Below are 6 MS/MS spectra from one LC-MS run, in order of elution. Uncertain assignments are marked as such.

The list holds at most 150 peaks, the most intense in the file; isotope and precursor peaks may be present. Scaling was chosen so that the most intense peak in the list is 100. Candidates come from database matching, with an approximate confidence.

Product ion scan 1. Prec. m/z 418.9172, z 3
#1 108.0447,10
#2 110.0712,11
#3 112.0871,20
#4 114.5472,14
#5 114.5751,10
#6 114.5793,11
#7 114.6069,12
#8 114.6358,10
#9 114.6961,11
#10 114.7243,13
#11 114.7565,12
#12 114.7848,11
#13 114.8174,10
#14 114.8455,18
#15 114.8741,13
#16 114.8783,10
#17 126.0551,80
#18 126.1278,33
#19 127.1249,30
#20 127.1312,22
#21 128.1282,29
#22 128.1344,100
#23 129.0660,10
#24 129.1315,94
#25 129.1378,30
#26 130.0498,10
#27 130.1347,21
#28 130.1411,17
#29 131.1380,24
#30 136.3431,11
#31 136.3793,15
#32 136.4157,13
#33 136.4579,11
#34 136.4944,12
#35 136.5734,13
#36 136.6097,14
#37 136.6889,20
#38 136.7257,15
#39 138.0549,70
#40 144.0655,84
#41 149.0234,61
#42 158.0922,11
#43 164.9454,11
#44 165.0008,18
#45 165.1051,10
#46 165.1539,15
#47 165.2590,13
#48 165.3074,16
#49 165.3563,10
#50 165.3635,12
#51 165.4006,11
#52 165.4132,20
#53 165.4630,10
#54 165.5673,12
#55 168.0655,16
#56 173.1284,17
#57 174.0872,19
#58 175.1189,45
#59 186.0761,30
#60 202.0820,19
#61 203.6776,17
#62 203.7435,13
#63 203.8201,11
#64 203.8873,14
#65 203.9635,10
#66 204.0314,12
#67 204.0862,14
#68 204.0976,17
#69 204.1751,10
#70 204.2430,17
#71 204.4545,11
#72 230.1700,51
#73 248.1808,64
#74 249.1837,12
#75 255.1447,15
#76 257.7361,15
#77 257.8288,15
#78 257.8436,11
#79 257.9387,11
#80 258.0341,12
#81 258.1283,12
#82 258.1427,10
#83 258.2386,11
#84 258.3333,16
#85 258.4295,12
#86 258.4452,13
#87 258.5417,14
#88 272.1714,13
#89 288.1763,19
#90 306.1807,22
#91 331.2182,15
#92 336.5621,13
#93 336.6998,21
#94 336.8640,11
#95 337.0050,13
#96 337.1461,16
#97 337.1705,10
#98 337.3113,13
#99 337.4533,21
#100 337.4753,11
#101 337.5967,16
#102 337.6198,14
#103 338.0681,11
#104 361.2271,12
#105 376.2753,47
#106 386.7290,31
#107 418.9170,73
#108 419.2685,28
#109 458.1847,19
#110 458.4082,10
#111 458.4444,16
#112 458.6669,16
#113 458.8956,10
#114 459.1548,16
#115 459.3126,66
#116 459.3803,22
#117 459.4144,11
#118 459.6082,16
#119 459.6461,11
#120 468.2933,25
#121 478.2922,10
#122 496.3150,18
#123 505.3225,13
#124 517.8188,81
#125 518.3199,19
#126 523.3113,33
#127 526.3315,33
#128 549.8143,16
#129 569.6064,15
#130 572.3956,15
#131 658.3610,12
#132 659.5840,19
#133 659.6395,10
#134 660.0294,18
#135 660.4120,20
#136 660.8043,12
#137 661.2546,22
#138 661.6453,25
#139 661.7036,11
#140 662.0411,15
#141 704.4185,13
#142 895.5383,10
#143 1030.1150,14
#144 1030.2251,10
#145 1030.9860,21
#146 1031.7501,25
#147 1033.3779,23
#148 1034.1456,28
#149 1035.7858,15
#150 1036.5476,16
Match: unidentified

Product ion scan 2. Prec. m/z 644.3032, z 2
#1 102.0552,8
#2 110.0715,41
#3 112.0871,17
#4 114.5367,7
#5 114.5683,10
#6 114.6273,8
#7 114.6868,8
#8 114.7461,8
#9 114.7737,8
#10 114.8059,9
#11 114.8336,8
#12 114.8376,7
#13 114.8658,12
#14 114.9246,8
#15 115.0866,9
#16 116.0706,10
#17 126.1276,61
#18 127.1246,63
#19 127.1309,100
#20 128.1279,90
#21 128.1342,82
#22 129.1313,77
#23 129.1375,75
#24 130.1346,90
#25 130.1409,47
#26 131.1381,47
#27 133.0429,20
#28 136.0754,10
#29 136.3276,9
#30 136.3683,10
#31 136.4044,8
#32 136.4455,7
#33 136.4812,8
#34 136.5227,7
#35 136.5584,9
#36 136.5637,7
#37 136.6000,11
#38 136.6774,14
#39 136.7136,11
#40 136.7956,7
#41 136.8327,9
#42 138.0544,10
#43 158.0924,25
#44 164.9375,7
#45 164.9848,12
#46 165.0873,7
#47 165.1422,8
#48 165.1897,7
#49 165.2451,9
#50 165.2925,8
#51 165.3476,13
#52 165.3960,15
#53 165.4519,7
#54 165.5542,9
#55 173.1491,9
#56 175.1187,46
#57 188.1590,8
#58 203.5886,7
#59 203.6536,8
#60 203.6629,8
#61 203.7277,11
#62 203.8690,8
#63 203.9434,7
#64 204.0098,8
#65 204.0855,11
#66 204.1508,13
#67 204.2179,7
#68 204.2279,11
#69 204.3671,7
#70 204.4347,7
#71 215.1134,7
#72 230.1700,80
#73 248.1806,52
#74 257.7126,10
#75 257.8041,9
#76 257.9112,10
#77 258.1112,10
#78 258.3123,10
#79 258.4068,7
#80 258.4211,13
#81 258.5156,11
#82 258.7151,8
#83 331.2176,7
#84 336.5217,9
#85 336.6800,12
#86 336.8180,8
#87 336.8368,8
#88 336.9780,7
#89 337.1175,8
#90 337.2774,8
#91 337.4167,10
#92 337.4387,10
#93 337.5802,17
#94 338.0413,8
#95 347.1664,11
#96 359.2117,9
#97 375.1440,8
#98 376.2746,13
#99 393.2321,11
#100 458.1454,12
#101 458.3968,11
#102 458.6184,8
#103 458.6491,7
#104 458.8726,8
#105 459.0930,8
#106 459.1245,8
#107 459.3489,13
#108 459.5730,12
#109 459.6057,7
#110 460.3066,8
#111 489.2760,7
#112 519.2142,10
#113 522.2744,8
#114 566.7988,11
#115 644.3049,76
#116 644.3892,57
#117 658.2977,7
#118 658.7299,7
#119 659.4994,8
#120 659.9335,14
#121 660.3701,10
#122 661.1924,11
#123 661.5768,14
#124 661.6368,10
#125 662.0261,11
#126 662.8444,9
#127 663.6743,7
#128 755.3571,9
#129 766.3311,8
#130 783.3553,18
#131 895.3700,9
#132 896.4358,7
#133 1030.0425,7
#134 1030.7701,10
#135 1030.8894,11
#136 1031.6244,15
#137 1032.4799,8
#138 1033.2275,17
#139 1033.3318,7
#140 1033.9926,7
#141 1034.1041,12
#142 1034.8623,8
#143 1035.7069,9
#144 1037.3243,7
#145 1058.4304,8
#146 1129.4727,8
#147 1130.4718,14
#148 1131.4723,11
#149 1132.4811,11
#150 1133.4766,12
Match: (+229.16)-YEC(+57.02)TIC(+57.02)GR - 0.40; else something unlisted - 0.60
Labelled peaks: 102.0552 [imm. E], 112.0871 [imm. R-NH3], 126.1276 [tag reporter], 127.1246 [tag reporter], 127.1309 [tag reporter], 128.1279 [tag reporter], 128.1342 [tag reporter], 129.1313 [tag reporter], 129.1375 [tag reporter], 130.1346 [tag reporter], 130.1409 [tag reporter], 131.1381 [tag reporter], 133.0429 [imm. C(cam)], 136.0754 [imm. Y], 158.0924 [y(1)-NH3], 175.1187 [y(1)], 215.1134 [y(2)-NH3], 230.1700 [intact tag], 375.1440 [y(3)-NH3], 393.2321 [b(1)], 522.2744 [b(2)], 644.3049 [precursor^2+], 755.3571 [a(4)], 766.3311 [y(6)], 783.3553 [b(4)], 895.3700 [y(7)], 896.4358 [b(5)]

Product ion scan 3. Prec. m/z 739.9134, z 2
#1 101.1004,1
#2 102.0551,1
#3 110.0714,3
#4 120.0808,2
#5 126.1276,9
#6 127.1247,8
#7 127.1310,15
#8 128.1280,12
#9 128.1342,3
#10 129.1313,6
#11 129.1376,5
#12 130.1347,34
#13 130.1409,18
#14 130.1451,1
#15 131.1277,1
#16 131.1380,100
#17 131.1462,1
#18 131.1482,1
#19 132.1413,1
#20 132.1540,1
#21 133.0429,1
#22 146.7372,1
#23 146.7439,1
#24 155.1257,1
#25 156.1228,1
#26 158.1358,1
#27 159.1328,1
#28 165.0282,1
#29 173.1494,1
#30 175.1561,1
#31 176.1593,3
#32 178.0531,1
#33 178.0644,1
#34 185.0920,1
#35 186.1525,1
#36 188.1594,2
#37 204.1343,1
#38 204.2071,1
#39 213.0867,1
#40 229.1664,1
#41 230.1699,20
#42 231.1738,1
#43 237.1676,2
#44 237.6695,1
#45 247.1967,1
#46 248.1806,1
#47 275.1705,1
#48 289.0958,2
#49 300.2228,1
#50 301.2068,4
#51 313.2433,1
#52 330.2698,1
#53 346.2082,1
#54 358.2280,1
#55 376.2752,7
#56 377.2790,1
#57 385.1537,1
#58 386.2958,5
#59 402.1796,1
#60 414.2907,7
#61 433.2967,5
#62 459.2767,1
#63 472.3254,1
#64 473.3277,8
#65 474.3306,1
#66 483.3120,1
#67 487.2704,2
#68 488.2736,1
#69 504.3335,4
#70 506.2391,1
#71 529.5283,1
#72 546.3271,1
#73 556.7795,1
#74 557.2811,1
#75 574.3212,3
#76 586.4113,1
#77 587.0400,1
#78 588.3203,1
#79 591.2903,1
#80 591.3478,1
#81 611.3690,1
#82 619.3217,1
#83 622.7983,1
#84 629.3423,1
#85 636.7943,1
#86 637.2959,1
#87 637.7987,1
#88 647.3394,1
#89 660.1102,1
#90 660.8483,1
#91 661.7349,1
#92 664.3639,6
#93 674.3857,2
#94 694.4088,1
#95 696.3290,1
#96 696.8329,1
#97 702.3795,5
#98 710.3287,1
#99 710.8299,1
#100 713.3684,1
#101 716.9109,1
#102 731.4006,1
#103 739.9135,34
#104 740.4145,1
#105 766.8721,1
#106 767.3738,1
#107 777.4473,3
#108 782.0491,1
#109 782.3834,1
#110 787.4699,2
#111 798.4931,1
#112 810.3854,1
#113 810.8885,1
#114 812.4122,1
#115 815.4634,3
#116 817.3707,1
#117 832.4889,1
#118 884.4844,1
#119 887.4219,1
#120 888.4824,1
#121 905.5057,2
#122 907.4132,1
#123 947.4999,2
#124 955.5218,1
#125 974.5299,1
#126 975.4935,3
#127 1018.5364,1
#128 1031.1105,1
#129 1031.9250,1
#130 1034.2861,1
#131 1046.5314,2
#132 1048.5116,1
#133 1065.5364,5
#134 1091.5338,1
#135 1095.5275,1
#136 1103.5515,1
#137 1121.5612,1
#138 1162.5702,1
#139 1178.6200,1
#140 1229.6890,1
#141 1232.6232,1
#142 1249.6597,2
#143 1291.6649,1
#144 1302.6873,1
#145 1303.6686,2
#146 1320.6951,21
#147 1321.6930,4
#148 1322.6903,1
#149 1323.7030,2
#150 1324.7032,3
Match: (+229.16)-AGSWALC(+57.02)QK(+229.16) - 0.25; else (+229.16)-AGSWAC(+57.02)LQK(+229.16) - 0.20; else something unlisted - 0.55
Labelled peaks under the best match: 126.1276 [tag reporter], 127.1247 [tag reporter], 127.1310 [tag reporter], 128.1280 [tag reporter], 128.1342 [tag reporter], 129.1313 [tag reporter], 129.1376 [tag reporter], 130.1347 [tag reporter], 130.1409 [tag reporter], 130.1451 [tag reporter], 131.1380 [tag reporter], 131.1462 [tag reporter], 131.1482 [tag reporter], 132.1413 [tag reporter M+1], 133.0429 [imm. C(cam)], 230.1699 [intact tag], 231.1738 [intact tag M+1], 301.2068 [b(1)], 358.2280 [b(2)], 376.2752 [y(1)], 377.2790 [y(1) M+1], 402.1796 [internal LC(+57.02)Q], 504.3335 [y(2)], 647.3394 [y(3)-NH3], 664.3639 [y(3)], 674.3857 [a(5)], 702.3795 [b(5)], 731.4006 [precursor-NH3^2+], 739.9135 [precursor^2+], 740.4145 [precursor^2+ M+1], 777.4473 [y(4)], 787.4699 [a(6)], 815.4634 [b(6)], 947.4999 [a(7)], 975.4935 [b(7)], 1103.5515 [b(8)], 1178.6200 [y(8)]

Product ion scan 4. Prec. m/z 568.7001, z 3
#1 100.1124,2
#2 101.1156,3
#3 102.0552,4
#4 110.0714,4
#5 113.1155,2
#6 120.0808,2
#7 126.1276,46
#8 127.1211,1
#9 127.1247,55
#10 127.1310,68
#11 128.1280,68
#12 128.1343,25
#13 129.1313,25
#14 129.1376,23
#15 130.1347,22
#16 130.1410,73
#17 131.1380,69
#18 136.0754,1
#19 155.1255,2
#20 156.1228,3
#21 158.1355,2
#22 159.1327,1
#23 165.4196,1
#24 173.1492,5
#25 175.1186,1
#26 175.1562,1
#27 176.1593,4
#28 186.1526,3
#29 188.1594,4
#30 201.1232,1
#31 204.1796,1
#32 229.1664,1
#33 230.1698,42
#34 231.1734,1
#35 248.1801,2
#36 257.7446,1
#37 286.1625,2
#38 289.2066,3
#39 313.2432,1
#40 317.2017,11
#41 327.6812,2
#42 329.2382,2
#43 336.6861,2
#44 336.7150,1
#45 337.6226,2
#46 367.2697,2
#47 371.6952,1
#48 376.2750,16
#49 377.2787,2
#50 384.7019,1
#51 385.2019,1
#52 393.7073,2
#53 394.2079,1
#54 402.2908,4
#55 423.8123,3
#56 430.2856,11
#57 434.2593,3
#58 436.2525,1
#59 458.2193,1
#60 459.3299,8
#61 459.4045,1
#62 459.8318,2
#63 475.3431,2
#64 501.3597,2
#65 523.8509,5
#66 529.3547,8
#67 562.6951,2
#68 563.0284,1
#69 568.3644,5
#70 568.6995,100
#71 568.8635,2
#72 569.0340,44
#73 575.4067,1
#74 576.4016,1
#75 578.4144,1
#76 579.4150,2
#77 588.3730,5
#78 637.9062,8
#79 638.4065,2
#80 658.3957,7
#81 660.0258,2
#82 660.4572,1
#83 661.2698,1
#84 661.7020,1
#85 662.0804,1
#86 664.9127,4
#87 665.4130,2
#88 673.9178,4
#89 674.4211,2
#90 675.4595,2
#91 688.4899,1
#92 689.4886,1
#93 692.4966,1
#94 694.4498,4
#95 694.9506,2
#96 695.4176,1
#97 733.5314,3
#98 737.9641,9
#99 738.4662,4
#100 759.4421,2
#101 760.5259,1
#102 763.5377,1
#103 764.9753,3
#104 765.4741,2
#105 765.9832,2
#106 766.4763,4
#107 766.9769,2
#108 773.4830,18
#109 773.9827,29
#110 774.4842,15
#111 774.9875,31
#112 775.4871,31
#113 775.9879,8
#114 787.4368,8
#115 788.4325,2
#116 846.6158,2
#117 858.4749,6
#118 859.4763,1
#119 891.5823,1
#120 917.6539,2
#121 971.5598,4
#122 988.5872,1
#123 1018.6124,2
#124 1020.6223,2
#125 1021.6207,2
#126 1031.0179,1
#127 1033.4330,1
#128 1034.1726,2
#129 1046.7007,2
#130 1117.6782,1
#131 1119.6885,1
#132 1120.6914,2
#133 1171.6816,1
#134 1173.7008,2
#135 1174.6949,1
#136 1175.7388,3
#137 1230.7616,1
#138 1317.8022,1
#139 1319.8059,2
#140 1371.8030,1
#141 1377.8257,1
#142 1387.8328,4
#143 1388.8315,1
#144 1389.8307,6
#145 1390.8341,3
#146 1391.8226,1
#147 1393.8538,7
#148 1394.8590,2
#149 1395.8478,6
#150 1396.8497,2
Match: no peptide assigned

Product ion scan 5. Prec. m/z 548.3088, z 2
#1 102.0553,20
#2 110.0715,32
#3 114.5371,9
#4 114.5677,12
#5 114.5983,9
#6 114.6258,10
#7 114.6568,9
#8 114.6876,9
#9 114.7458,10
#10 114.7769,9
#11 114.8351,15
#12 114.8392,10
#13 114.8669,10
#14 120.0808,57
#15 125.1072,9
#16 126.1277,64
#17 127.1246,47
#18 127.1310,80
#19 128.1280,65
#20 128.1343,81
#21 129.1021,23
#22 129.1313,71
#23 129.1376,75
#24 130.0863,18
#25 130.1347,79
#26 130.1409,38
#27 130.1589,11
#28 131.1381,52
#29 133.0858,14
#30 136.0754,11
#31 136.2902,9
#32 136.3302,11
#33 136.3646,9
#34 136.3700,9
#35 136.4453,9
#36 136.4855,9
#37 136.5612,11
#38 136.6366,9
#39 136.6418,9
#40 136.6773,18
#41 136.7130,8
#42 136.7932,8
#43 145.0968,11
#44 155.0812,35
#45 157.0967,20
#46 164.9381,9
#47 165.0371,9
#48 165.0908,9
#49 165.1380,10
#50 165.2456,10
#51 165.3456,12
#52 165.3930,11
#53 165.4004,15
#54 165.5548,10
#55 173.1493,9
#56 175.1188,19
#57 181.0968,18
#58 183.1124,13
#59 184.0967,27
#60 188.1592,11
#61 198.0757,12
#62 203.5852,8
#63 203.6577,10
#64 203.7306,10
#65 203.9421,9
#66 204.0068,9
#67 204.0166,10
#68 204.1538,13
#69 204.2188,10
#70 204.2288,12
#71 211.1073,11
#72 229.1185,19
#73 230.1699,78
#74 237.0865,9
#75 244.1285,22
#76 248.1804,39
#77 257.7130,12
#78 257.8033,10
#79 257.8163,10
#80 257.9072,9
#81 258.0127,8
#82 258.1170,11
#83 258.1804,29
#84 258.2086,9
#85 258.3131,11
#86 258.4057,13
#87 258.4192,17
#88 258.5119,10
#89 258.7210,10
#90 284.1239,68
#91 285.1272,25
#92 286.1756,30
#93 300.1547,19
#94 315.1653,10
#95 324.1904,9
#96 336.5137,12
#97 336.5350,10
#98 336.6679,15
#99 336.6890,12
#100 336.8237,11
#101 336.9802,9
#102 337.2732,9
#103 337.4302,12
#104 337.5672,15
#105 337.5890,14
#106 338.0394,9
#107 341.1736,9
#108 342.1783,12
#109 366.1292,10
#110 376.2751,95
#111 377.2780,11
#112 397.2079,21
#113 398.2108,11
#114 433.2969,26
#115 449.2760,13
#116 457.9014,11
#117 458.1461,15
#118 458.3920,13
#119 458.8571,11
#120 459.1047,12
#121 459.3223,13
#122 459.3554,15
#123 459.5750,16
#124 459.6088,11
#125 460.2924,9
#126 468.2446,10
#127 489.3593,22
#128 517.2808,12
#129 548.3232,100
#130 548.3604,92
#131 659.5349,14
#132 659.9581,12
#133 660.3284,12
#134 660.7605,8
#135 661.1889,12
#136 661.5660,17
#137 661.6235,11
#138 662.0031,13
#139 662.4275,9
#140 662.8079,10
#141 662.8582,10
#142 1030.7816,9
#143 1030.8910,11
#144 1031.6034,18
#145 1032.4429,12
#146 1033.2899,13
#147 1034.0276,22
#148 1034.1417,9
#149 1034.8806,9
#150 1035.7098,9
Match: not identified

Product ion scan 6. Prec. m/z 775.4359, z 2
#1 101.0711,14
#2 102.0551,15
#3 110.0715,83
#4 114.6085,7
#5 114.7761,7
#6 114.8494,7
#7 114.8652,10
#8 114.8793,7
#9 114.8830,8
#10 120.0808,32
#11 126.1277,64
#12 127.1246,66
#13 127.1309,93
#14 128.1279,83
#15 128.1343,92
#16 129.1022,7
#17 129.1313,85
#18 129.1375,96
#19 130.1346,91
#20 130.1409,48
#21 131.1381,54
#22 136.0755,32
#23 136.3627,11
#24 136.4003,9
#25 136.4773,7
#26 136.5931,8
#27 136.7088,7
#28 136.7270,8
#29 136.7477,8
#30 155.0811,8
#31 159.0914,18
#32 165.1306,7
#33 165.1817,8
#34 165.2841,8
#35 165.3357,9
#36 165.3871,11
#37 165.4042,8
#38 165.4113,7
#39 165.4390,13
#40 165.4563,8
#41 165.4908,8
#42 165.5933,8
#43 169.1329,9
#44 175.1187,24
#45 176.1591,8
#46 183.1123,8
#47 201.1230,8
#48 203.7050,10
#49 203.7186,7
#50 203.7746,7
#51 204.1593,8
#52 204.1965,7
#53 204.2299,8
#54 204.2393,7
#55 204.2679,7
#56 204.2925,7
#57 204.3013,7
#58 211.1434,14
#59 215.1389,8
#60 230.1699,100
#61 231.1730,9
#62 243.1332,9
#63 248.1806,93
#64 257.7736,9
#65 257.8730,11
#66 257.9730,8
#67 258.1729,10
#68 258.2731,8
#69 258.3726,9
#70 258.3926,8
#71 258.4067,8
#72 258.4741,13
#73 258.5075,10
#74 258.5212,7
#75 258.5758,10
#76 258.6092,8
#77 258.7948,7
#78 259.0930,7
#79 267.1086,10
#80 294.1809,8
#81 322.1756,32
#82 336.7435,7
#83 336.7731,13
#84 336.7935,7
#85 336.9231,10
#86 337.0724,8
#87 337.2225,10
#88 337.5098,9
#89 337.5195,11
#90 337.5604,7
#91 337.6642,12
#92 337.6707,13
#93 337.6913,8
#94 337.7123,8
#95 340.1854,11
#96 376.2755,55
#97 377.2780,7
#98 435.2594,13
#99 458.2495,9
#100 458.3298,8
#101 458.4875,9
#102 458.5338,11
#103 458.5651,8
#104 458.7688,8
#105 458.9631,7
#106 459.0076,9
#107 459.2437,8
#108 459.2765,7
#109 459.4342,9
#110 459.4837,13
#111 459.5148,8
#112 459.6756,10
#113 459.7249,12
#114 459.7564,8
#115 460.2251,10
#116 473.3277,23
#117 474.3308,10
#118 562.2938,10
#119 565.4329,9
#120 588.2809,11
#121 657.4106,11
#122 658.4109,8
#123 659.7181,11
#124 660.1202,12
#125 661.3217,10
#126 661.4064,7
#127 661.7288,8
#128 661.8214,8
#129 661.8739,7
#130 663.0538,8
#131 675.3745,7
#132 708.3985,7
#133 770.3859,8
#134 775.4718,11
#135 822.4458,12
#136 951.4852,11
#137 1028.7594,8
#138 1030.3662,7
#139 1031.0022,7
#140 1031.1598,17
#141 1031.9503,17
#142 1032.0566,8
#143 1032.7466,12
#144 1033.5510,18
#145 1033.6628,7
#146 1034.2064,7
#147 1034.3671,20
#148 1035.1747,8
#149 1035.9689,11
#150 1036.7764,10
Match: not identified

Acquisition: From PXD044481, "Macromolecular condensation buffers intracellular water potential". The biological source of the sample is Mus musculus. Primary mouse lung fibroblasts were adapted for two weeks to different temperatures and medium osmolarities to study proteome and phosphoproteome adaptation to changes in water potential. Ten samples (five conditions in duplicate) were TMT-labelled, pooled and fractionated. Lysis in urea, Lys-C/trypsin digestion, TMT10plex labelling, pooled, basic pH reverse-phase fractionation into 18 fractions, nanoLC-MS/MS on Q Exactive Plus, data-dependent acquisition. Protein cleavage by trypsin. Fragmented using HCD.